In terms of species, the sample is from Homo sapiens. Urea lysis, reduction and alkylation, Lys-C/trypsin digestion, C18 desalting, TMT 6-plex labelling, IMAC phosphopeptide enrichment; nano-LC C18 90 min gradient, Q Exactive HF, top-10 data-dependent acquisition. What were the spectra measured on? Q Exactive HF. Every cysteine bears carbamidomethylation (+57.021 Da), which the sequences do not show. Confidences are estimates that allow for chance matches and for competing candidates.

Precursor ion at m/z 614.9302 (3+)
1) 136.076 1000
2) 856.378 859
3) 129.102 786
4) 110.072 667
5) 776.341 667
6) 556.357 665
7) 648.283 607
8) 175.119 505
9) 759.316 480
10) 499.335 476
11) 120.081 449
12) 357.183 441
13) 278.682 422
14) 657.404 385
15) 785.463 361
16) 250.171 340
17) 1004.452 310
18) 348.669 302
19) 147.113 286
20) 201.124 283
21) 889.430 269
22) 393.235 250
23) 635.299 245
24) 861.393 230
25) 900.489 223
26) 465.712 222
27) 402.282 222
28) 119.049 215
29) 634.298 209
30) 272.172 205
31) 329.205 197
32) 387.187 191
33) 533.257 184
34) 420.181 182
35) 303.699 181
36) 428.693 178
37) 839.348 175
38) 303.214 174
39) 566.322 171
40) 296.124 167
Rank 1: unassigned